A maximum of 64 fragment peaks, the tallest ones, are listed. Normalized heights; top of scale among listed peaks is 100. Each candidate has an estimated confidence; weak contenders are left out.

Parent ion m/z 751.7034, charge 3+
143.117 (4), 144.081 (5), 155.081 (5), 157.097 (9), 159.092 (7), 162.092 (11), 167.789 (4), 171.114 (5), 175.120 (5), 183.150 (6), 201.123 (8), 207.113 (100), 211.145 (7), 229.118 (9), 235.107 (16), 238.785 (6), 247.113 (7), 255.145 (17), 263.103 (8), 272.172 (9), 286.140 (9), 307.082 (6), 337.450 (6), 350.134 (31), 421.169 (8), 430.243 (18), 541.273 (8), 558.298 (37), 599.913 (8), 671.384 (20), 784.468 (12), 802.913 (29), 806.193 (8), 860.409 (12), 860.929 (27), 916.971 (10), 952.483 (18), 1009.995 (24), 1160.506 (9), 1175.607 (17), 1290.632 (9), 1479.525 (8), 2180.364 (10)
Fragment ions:
mz,ion
175.120,y(1)
272.172,y(2)
430.243,y(4)
558.298,y(5)
671.384,y(6)
784.468,y(7)
1175.607,y(10)
802.913,y(13)²⁺
916.971,y(15)²⁺
952.483,y(16)²⁺
1009.995,y(17)²⁺
235.107,b(2)
350.134,b(3)
421.169,b(4)
255.145,y(2)-NH3
541.273,y(5)-NH3
207.113,a(2)
201.123,LD-CO internal
229.118,LD internal
263.103,FD internal
159.092,immonium W
Proposed sequence: SFDALDSWRDEFLIQASPR (confident)
Mods: none
Matched intensity: 70%
Bond coverage: 11 of 18
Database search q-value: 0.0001
Taxon: Madurella mycetomatis
Order not shown by the fragments: S1-F2, L5-D6, S7-R9, D10-F12, A16-S17

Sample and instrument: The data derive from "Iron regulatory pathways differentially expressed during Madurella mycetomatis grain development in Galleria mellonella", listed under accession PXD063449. Sample from Madurella mycetomatis. Digestion was done with trypsin. MS2 spectra: HCD, acquired on Q Exactive.